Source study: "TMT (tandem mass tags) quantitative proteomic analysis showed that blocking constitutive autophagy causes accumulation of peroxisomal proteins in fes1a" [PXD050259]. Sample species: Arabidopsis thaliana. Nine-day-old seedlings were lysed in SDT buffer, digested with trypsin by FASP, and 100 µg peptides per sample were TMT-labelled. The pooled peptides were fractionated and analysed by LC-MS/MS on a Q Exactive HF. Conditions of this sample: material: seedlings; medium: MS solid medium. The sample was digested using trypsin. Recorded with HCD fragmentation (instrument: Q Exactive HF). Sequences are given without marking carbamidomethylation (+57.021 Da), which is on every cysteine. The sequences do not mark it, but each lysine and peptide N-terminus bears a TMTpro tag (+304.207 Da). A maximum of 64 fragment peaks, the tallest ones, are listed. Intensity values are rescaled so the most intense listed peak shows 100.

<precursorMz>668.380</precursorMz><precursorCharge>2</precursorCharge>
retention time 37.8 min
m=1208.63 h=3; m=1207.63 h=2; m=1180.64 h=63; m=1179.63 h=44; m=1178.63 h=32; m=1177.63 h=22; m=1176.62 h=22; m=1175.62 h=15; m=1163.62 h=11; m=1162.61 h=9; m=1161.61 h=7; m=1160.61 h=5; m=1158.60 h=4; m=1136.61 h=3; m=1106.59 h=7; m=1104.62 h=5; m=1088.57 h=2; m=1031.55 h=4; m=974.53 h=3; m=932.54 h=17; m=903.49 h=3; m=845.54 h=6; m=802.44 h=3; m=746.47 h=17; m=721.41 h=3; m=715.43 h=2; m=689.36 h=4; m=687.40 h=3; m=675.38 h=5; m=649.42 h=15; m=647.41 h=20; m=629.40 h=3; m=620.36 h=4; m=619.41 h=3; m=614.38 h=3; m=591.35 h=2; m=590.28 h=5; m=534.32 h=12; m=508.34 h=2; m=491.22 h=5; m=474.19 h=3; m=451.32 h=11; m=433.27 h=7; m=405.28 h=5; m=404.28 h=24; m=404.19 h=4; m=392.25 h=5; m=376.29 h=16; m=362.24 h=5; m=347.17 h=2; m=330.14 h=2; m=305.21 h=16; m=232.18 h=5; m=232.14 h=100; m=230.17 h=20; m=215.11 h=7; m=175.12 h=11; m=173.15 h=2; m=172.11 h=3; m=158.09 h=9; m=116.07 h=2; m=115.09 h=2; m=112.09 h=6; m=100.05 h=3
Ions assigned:
m/z 112.09: imm. R-NH3
m/z 158.09: y1-NH3
m/z 175.12: y1
m/z 215.11: y2-NH3
m/z 232.14: y2
m/z 305.21: whole tag
m/z 330.14: y3-NH3
m/z 347.17: y3
m/z 362.24: b1
m/z 404.19: y4
m/z 405.28: a2
m/z 433.27: b2
m/z 474.19: y5-NH3
m/z 491.22: y5
m/z 534.32: b3
m/z 590.28: y6
m/z 619.41: a4
m/z 629.40: b4-H2O
m/z 647.41: b4
m/z 689.36: y7
m/z 746.47: b5
m/z 802.44: y8
m/z 845.54: b6
m/z 903.49: y9
m/z 974.53: y10
m/z 1104.62: b9
Top candidate: GATLVVSGDGR, probability 99%
Formula: C50[13C]7H99N15[15N]2O19 | Intensity explained: 40% | Bonds covered: 10 of 10 | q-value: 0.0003 | Neutral mass: 1334.745 Da | Order not fixed by the main ion series: none